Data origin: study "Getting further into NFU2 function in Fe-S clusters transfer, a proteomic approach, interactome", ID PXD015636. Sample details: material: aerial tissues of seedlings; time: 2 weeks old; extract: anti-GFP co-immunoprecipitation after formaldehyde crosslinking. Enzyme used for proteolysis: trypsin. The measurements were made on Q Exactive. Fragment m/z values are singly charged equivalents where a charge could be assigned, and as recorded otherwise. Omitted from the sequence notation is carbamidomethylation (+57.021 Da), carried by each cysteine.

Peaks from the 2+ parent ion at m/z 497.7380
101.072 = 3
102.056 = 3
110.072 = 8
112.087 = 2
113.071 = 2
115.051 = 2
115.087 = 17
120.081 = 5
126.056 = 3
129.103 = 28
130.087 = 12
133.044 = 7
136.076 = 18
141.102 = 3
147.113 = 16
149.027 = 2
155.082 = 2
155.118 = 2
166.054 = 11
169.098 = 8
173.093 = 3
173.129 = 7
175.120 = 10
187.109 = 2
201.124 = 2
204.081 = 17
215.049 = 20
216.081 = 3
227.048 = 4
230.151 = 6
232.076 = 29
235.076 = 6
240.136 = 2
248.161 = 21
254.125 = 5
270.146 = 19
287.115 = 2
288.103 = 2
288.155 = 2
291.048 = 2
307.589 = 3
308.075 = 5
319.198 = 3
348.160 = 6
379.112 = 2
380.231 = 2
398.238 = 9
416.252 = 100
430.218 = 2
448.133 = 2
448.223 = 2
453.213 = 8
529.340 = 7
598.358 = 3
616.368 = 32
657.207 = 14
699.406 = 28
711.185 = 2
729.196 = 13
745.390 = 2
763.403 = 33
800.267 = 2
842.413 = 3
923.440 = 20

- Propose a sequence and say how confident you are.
  1. ACM[Oxidation]SLPATK (99%)

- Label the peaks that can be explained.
  416.252  y4+
763.403  y7+
616.368  y6+
232.076  b2+
699.406  y7-CH4SO+
129.103  y1-H2O+
248.161  y2+
923.440  y8+
270.146  int(PAT)
204.081  a2+
147.113  y1+
130.087  y1-NH3+
398.238  y4-H2O+
453.213  y8-H2O++
169.098  int(PA)
529.340  y5+
133.044  immonium C(cam)
173.129  int(SL-CO)
235.076  int(M[Oxidation]S)
230.151  y2-H2O+
348.160  int(M[Oxidation]SL)
308.075  int(CM[Oxidation])
319.198  y3+
598.358  y6-H2O+
173.093  int(AT)
141.102  int(PA-CO)
201.124  int(SL)
155.082  int(AT-H2O)
745.390  y7-H2O+
379.112  b3+
448.133  b4-H2O+

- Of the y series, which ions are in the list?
  y1, y2, y3, y4, y5, y6, y7 and y8.